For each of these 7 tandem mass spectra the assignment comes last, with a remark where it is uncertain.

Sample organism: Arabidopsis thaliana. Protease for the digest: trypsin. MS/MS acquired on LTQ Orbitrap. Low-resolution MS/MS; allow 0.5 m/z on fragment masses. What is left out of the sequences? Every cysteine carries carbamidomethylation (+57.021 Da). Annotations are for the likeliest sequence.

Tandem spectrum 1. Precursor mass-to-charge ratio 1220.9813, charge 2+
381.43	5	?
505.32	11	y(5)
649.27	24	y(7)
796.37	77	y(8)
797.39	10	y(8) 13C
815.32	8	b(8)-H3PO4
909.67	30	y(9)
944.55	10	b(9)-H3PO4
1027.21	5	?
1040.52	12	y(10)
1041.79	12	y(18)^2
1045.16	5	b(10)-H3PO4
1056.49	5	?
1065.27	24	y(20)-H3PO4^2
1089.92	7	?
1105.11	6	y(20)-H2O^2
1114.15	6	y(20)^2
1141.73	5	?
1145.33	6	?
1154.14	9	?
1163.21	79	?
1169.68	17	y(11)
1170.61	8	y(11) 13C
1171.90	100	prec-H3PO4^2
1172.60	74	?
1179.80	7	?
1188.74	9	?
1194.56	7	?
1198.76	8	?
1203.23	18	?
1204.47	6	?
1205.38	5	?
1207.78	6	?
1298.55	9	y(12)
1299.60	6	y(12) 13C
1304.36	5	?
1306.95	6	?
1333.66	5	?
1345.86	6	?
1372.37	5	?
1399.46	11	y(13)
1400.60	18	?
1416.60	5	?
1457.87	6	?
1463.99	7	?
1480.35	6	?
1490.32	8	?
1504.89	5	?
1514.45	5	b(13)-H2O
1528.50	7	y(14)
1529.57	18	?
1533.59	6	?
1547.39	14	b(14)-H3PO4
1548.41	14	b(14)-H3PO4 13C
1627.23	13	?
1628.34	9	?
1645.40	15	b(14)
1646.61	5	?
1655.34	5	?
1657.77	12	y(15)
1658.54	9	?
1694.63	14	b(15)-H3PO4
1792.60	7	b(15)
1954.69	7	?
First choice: VDGSES[+79.9663]EEETEEMIFGSSEAAK
Estimated confidence: 70%
Close rivals: VDGS[+79.9663]ESEEETEEMIFGSSEAAK [30%]
The site of the modification is ambiguous.
Precursor neutral mass: 2439.948 Da

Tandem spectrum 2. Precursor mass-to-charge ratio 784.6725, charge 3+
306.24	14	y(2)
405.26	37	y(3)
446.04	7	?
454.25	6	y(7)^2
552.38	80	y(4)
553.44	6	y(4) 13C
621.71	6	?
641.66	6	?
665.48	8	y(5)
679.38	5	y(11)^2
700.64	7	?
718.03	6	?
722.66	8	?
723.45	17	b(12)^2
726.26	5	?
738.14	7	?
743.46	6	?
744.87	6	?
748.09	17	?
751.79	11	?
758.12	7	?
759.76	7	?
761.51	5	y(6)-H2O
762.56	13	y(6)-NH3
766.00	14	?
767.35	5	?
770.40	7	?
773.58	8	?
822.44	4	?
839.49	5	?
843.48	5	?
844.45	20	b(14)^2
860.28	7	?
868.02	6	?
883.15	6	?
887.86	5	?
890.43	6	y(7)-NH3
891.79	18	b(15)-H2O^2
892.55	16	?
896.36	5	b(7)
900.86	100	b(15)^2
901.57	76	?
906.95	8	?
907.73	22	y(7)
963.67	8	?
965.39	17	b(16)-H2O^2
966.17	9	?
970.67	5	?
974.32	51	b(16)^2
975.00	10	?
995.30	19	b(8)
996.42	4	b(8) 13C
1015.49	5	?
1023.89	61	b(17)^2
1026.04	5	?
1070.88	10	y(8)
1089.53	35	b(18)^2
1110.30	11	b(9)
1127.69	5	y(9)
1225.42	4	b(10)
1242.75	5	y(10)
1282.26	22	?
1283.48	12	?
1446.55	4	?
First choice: [+42.0106]-MES[+79.9663]PKSNVDDGYQNIFVMR
Estimated confidence: 80%
Close rivals: [+42.0106]-MESPKS[+79.9663]NVDDGYQNIFVMR [10%]
The site of the modification is ambiguous.
Precursor neutral mass: 2350.996 Da

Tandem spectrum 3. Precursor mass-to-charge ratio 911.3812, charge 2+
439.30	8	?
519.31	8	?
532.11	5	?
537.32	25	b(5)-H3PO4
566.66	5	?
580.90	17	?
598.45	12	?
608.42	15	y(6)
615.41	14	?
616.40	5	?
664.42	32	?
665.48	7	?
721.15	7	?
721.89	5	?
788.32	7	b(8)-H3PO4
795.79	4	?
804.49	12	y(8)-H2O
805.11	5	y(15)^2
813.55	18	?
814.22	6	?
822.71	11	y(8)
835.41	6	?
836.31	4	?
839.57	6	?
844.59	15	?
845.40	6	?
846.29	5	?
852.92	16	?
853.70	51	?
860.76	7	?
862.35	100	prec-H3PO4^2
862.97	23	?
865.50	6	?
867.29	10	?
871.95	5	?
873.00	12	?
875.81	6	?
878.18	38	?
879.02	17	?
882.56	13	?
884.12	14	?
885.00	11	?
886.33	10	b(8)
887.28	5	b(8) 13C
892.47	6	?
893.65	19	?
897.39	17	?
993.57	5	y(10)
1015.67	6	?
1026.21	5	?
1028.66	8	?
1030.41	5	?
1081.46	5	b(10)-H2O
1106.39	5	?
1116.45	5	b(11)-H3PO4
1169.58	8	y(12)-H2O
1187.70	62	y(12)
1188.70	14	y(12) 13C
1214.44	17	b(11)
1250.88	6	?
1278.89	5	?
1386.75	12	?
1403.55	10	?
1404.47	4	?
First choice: GRS[+79.9663]SS[+79.9663]PPGNVDGFSIGK
Estimated confidence: 65%
Close rivals: GRSS[+79.9663]S[+79.9663]PPGNVDGFSIGK [25%]; GRS[+79.9663]S[+79.9663]SPPGNVDGFSIGK [10%]
The site of the modification is ambiguous.
Precursor neutral mass: 1820.748 Da

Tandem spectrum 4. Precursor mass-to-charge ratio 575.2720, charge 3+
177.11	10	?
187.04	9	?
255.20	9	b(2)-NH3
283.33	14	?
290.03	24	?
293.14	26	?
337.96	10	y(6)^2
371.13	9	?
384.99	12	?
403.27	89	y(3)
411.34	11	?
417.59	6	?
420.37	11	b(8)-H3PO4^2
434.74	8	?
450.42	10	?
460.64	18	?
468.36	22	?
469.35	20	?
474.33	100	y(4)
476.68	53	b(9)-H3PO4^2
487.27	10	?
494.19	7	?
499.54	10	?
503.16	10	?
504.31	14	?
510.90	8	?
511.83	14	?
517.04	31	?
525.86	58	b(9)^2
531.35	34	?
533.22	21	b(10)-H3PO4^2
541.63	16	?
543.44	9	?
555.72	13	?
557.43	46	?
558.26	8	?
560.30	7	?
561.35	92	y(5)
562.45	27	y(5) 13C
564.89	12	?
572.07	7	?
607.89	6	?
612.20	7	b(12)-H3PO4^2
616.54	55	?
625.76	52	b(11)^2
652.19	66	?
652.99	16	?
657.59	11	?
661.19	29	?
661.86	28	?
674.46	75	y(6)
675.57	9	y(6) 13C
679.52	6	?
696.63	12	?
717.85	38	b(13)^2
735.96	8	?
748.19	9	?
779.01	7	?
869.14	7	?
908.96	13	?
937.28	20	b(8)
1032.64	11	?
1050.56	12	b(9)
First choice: DRNS[+79.9663]PESAIISAIDR
Estimated confidence: 90%
Close rivals: DRNSPES[+79.9663]AIISAIDR [10%]
The site of the modification is ambiguous.
Chemical formula: C67H115N22O29P
Calculated monoisotopic mass: 1722.7938 Da
Error: +0.2 ppm
Intensity explained: 48%
Precursor neutral mass: 1722.794 Da

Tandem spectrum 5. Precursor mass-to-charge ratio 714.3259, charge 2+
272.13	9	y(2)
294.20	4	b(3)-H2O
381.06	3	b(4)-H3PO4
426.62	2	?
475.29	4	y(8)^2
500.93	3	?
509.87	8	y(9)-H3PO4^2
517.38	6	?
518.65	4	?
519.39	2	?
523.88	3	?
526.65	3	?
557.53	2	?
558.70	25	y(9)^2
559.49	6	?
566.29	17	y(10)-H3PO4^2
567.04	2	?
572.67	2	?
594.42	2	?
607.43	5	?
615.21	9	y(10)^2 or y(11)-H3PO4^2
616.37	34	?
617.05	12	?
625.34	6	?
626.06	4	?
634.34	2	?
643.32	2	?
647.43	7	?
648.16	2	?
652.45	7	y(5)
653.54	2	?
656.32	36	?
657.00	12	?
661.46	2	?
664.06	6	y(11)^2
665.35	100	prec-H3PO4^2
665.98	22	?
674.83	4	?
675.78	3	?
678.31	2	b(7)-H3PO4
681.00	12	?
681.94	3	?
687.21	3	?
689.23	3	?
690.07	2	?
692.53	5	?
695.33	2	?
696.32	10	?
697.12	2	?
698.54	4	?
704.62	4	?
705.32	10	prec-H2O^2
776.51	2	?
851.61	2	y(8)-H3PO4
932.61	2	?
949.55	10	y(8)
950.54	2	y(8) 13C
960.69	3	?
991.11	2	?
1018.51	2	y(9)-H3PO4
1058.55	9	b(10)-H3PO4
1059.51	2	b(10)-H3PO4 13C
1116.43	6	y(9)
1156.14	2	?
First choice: TPLS[+79.9663]PTVRGS[+79.9663]PR
Estimated confidence: 99%
Chemical formula: C54H96N18O23P2
Calculated monoisotopic mass: 1426.6371 Da
Error: +0.1 ppm
Intensity explained: 49%
Precursor neutral mass: 1426.637 Da

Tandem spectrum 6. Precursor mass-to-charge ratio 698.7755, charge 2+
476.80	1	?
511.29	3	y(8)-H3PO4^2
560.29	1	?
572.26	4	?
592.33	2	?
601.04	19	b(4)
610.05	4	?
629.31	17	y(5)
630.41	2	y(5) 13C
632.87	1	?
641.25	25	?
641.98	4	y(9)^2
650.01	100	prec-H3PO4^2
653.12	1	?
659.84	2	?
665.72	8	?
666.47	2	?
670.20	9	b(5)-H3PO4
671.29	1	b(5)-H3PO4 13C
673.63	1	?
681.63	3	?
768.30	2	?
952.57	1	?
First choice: NYS[+79.9663]RS[+79.9663]PPPYR
Estimated confidence: 95%
Chemical formula: C55H83N17O22P2
Calculated monoisotopic mass: 1395.5374 Da
Error: -0.7 ppm
Intensity explained: 73%
Precursor neutral mass: 1395.536 Da

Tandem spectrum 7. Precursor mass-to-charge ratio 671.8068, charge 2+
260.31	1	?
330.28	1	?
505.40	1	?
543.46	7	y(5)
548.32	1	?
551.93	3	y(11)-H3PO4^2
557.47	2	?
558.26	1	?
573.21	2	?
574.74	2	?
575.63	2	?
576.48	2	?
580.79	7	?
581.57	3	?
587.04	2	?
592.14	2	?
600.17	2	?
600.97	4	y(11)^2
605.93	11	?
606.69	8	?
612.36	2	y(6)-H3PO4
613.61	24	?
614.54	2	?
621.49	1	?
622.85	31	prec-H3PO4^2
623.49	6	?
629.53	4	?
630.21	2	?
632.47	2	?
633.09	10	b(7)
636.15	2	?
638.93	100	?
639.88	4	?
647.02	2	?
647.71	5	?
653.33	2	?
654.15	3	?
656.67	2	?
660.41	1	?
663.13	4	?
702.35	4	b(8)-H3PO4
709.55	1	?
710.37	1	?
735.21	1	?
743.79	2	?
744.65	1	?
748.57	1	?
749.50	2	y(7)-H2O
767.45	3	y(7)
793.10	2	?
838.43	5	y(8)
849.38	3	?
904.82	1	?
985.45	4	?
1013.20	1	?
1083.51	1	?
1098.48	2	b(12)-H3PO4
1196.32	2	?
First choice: AASQM[+15.9949]AGS[+79.9663]PSVLK
Estimated confidence: 90%
Close rivals: AASQM[+15.9949]AGSPS[+79.9663]VLK [10%]
The site of the modification is ambiguous.
Chemical formula: C52H92N15O22PS
Calculated monoisotopic mass: 1341.6000 Da
Error: -0.7 ppm
Intensity explained: 23%
Precursor neutral mass: 1341.599 Da